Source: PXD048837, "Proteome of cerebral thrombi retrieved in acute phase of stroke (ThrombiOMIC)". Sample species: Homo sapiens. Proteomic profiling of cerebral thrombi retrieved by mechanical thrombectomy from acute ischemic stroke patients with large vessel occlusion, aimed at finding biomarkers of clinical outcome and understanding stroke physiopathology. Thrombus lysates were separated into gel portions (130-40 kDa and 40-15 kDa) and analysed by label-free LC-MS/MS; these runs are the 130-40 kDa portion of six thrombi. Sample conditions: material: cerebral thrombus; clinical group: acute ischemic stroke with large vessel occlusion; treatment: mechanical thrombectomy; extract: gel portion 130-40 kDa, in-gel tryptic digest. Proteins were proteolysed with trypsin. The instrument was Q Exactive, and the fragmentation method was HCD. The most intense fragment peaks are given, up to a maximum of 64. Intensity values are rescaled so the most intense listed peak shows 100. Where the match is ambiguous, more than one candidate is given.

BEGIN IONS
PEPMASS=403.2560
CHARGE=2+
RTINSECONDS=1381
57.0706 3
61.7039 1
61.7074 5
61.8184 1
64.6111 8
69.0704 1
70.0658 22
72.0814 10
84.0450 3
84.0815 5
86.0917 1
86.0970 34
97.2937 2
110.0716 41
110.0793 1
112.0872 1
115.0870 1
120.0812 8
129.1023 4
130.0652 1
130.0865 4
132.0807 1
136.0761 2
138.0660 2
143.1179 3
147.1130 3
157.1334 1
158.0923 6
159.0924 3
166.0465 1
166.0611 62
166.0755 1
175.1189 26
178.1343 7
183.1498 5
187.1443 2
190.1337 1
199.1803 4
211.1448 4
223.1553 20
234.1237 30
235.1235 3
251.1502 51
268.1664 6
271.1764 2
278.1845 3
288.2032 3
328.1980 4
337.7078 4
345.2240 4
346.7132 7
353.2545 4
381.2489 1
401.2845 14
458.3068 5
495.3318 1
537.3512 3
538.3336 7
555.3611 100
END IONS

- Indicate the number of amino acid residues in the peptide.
  7 residues in total.

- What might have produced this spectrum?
  IHPLGLR
Match confidence: 99%

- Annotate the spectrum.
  [(555.3611, "y5"), (251.1502, "b2"), (110.0716, "H immonium"), (86.0970, "L/I immonium"), (175.1189, "y1"), (70.0658, "P immonium"), (223.1553, "a2"), (346.7132, "y6(2+)"), (538.3336, "y5-NH3"), (268.1664, "int(PLG)"), (158.0923, "y1-NH3"), (458.3068, "y4"), (183.1498, "int(PL-CO)"), (345.2240, "y3"), (328.1980, "y3-NH3"), (211.1448, "int(PL)"), (278.1845, "y5(2+)"), (288.2032, "y2"), (271.1764, "y2-NH3"), (381.2489, "int(PLGL)"), (112.0872, "R-NH3 immonium")]

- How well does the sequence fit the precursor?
  Compared with the calculated m/z (403.2558), the error amounts to +0.5 ppm.

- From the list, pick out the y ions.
  y1, y2, y3, y4, y5 and y6.